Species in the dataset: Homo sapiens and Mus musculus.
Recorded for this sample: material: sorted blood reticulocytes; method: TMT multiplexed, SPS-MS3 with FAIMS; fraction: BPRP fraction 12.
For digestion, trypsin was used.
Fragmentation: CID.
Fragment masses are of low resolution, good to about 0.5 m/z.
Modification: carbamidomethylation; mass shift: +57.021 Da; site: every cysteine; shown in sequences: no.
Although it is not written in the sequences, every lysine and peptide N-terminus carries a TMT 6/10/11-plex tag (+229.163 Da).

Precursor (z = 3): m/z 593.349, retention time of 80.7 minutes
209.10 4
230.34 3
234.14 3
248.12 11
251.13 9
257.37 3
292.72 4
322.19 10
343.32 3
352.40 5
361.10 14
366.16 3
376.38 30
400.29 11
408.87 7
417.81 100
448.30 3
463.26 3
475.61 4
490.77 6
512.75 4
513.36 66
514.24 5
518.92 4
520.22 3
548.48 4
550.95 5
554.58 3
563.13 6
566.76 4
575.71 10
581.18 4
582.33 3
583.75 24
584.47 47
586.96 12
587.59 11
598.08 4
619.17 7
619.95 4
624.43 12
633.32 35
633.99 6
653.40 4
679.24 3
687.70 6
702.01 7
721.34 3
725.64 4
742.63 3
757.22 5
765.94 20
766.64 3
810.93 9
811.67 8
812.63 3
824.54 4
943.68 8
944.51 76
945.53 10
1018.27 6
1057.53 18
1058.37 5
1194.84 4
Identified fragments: 292.72 is y3 2+, 361.10 is y4 2+, 376.38 is y1, 417.81 is y5 2+, 513.36 is y2, 514.24 is y2 isotope, 518.92 is y7 2+, 575.71 is y8 2+, 584.47 is y3, 587.59 is parent-H2O 3+, 598.08 is b10 2+, 624.43 is b11-H2O 2+, 633.32 is b11 2+, 721.34 is y4, 742.63 is b6, 944.51 is b8, 945.53 is b8 isotope, 1057.53 is b9, 1058.37 is b9 isotope, 1194.84 is b10
Proposed peptides:
#1 GALSALSDLHAHK, confident
PTMs: only the fixed ones | Molecular formula: C73[13C]8H134N20[15N]2O22 | Intensity explained: 64% | Bond coverage: 7 of 12 | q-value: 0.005 | Precursor neutral mass: 1777.025 Da | Termini: one end was not made by the enzyme | Residues whose order the peaks leave open: G1-A5, S7-D8